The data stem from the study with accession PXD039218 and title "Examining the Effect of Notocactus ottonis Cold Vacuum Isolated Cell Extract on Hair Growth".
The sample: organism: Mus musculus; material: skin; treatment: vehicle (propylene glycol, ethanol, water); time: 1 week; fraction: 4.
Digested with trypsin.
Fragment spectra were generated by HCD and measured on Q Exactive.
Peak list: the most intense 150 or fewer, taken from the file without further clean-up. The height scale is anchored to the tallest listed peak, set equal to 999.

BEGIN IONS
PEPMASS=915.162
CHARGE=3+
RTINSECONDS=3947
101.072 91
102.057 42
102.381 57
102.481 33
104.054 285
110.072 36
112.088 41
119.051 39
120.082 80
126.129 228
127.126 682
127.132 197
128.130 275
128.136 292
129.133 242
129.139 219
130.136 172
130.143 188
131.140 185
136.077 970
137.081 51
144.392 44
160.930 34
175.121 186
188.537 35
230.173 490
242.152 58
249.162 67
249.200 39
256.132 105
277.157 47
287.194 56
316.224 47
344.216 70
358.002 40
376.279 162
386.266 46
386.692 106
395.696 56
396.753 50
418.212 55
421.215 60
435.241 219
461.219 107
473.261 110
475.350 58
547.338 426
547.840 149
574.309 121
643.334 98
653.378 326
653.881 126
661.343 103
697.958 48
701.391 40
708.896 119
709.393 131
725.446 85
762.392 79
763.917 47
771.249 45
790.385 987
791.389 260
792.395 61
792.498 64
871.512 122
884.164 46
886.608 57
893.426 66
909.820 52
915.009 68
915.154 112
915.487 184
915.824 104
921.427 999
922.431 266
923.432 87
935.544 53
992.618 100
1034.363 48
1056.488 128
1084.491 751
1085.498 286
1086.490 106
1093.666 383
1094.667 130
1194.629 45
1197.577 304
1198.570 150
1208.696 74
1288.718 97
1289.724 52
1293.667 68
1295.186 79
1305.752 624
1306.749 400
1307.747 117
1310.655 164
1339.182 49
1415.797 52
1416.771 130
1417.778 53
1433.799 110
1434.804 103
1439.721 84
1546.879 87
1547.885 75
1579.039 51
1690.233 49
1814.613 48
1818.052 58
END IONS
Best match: (+229.16)-GGETSEMYLIQPDTSIK(+229.16)PYR (0.99)
Modifications: a TMT 6/10/11-plex tag on the N-terminus and a TMT 6/10/11-plex tag on K17
Molecular formula: C116[13C]8H197N27[15N]2O38S
Cleavages seen: 17 of 19
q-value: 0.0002
Observed mass: 2742.464 Da
Order not shown by the fragments: S15-I16, P18-Y19
What each peak is: Imm-Q = 101.072, Imm-E = 102.057, Imm-M = 104.054, Imm-R-NH3 = 112.088, tag reporter = 126.129, tag reporter = 127.126, tag reporter = 127.132, tag reporter = 128.130, tag reporter = 128.136, tag reporter = 129.133, tag reporter = 129.139, tag reporter = 130.136, tag reporter = 130.143, tag reporter = 131.140, Imm-Y = 136.077, Imm-Y isotope = 137.081, y1 = 175.121, cleaved tag = 230.173, internal IQ = 242.152, internal YL-CO = 249.162, internal YL = 277.157, b1 = 287.194, a2 = 316.224, b2 = 344.216, y4 2+ = 396.753, y3-NH3 = 418.212, y3 = 435.241, b3 = 473.261, y7 2+ = 547.338, y7 2+ isotope = 547.840, b4 = 574.309, b5-H2O = 643.334, y9 2+ = 653.378, y9 2+ isotope = 653.881, b5 = 661.343, y10-NH3 2+ = 708.896, y10-NH3 2+ isotope = 709.393, a6 = 762.392, b6 = 790.385, b6 isotope = 791.389, b6 2nd isotope = 792.395, y4 = 792.498, internal PDTSIK(+229.16) = 871.512, a7 = 893.426, p 3+ = 915.154, p 3+ isotope = 915.487, p 3+ 2nd isotope = 915.824, b7 = 921.427, b7 isotope = 922.431, b7 2nd isotope = 923.432, y6 = 992.618, b8 = 1084.491, b8 isotope = 1085.498, y7 = 1093.666, y7 isotope = 1094.667, b18-H2O 2+ = 1194.629, b9 = 1197.577, b9 isotope = 1198.570, y8 = 1208.696, y9-NH3 = 1288.718, y9-NH3 isotope = 1289.724, y9 = 1305.752, y9 isotope = 1306.749, y9 2nd isotope = 1307.747, b10 = 1310.655, y10-H2O = 1415.797, y10-NH3 = 1416.771, y10-NH3 isotope = 1417.778, y10 = 1433.799, y10 isotope = 1434.804, y11 = 1546.879, y11 isotope = 1547.885